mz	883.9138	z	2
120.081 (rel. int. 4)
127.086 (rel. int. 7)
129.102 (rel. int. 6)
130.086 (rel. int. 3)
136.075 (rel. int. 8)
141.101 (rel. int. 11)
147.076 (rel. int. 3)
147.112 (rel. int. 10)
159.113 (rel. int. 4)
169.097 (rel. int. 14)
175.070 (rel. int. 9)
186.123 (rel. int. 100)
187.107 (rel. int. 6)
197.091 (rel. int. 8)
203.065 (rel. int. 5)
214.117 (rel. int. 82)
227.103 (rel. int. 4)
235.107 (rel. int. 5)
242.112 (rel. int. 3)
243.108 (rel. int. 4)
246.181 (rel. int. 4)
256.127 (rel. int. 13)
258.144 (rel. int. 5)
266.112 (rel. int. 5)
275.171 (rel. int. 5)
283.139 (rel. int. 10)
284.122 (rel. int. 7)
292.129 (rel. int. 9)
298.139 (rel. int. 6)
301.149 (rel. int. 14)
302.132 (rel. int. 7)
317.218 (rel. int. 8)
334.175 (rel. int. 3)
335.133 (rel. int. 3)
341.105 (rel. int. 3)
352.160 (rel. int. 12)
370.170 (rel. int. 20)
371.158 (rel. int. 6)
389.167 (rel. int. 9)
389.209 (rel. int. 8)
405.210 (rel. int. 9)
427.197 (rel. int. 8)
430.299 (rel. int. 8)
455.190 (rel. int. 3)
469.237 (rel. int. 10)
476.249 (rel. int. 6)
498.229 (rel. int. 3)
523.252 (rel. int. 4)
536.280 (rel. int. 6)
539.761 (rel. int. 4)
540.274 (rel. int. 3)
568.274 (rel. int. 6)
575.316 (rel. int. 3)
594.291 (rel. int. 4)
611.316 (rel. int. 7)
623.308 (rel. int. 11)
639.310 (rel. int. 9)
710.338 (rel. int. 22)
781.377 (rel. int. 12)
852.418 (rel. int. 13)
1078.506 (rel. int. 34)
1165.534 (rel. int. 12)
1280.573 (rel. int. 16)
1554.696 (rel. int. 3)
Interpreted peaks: 186.123 -> a2, 214.117 -> b2, 1078.506 -> y10, 710.338 -> y6, 370.170 -> b4-H2O, 1280.573 -> y12, 301.149 -> b3, 169.097 -> int VS-H2O, 852.418 -> y8, 1165.534 -> y11, 781.377 -> y7, 623.308 -> y5, 283.139 -> b3-H2O, 147.112 -> y1, 469.237 -> b5-H2O, 175.070 -> int SS, 389.167 -> int SSVD, 197.091 -> b2-NH3, 389.209 -> y3, 302.132 -> int SVD, 284.122 -> b3-NH3, 187.107 -> int VS, 298.139 -> int PEA, 129.102 -> y1-H2O, 371.158 -> b4-NH3, 536.280 -> y4, 203.065 -> int DS, 258.144 -> y2-NH3, 235.107 -> int SF, 275.171 -> y2, 120.081 -> F immonium, 539.761 -> y10++, 227.103 -> int PE, 159.113 -> int VS-CO, 243.108 -> int NQ, 147.076 -> int SS-CO, 130.086 -> y1-NH3
ID: NVSSVDSPEAASSFNQK [99%]
Modified residues: none
Formula: C73H115N21O30
Share of listed intensity explained: 75%
Backbone bonds with an ion: 13 of 16
Measured neutral mass: 1765.813 Da

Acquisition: Protease: trypsin. What were the spectra measured on? Q Exactive. Charge deconvolution was applied to those fragments whose charge was readable.